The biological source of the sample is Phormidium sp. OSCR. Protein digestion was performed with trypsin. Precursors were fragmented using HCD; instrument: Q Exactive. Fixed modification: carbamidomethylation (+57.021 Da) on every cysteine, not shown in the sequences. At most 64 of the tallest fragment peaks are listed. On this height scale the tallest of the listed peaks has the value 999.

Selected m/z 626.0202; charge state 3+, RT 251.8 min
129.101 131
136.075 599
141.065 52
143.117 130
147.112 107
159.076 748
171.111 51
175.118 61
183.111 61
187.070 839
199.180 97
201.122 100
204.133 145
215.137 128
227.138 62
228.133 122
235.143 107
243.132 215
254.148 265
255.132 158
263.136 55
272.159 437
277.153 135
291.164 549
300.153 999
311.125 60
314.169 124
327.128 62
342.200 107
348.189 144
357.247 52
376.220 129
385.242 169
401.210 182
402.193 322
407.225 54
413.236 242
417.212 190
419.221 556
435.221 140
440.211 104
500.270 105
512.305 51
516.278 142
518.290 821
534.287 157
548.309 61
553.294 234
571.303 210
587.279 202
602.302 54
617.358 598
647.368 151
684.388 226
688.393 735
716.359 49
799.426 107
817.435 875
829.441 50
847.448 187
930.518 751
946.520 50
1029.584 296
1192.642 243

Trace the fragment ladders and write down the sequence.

Converting the precursor at m/z 626.0202 (3+) to neutral mass gives 1875.039 Da.

y fragments, read from the C-terminus, starting with one water and one proton (19.018):
y1 147.112: +128.094 = K
y2 204.133: +57.021 = G
y3 291.164: +87.031 = S
y4 419.221: +128.057 = Q
y5 518.290: +99.069 = V
y6 617.358: +99.068 = V
y7 688.393: +71.035 = A
y8 817.435: +129.042 = E
y9 930.518: +113.083 = L/I
y10 1029.584: +99.066 = V
y11 1192.642: +163.058 = Y
Remainder from the last y ion to MH+: 683.40 = an unread stretch

b series | from N-terminus | start H+ (1.007):
b(n) 187.070: +186.063 = maybe W, or A + D, or E + G; order not shown
b(n) 300.153: +113.083 = L/I
b(n) 413.236: +113.083 = L/I
b(n) 500.270: +87.034 = S
b(n) 571.303: +71.033 = A
b(n) 684.388: +113.085 = L/I
b(n) 847.448: +163.060 = Y
b(n) 946.520: +99.072 = V

The steps fix <gap 186.063>LLSALYVLEAVVQSGK, where a mass stands for residues that they leave open. Read L as L or I.

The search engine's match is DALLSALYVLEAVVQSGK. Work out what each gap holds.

DA weighs 186.064, for the gap of 186.063.
Its calculated mass is 1875.035 Da, and the precursor gives 1875.039.

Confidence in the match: near certain
Marked peaks:
b(3)+: 300.15
y(8)+: 817.44
b(2)+: 187.07
y(5)+: 518.29
y(9)+: 930.52
a(2)+: 159.08
y(7)+: 688.39
imm Y: 136.08
y(6)+: 617.36
y(4)+: 419.22
y(3)+: 291.16
a(3)+: 272.16
y(4)-NH3+: 402.19
y(10)+: 1029.58
y(11)+: 1192.64
b(4)+: 413.24
b(6)-H2O+: 553.29
b(7)+: 684.39
internal LE: 243.13
b(6)+: 571.30
b(8)+: 847.45
y(4)-H2O+: 401.21
a(4)+: 385.24
y(2)+: 204.13
internal ALY: 348.19
internal SALY: 435.22
internal LY: 277.15
y(1)-H2O+: 129.10
internal AV-CO: 143.12
internal LYV: 376.22
internal LE-CO: 215.14
internal LEA: 314.17
internal VQ: 228.13
y(8)-H2O+: 799.43
y(1)+: 147.11
internal VLE: 342.20
internal YV-CO: 235.14
b(5)+: 500.27
internal LS: 201.12
internal LS-H2O: 183.11
internal YV: 263.14
internal AV: 171.11
b(8)-H2O+: 829.44
b(9)+: 946.52